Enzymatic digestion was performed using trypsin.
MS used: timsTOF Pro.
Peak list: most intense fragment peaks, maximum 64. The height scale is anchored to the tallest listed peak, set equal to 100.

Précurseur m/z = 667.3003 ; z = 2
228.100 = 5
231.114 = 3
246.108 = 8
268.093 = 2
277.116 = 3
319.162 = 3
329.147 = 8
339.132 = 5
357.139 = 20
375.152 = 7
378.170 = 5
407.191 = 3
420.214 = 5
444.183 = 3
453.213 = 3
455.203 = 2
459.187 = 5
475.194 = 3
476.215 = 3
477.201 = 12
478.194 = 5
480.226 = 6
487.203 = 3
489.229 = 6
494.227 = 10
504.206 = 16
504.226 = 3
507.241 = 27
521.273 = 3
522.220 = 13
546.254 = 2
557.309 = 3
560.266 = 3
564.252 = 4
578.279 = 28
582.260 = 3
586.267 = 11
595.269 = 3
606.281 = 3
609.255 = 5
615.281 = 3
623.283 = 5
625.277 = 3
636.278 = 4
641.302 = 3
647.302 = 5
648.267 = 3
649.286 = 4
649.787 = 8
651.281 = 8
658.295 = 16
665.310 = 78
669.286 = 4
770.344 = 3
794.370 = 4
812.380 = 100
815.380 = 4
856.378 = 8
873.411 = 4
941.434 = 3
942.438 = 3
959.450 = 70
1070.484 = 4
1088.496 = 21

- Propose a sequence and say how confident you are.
  SGTEFFSASTDGK - 99%

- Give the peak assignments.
  y3 319.162
y4 420.214
y5 507.241
y6 578.279
y7 665.310
y8 812.380
y9 959.450
y9++ 480.226
y10 1088.496
y11++ 595.269
b3 246.108
b4 375.152
b5 522.220
b6 669.286
y5-H2O 489.229
y6-H2O 560.266
y7-H2O 647.302
y8-H2O 794.370
y9-H2O 941.434
y10-H2O 1070.484
y11-H2O++ 586.267
b3-H2O 228.100
b4-H2O 357.139
b5-H2O 504.206
b6-H2O 651.281
a5 494.227
precursor-H2O++ 658.295
internal-EF 277.116
internal-TEF 378.170
internal-FFSA 453.213

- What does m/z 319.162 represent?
  The peak at m/z 319.162 belongs to y3, i.e. the last 3 residues (DGK), charge 1+.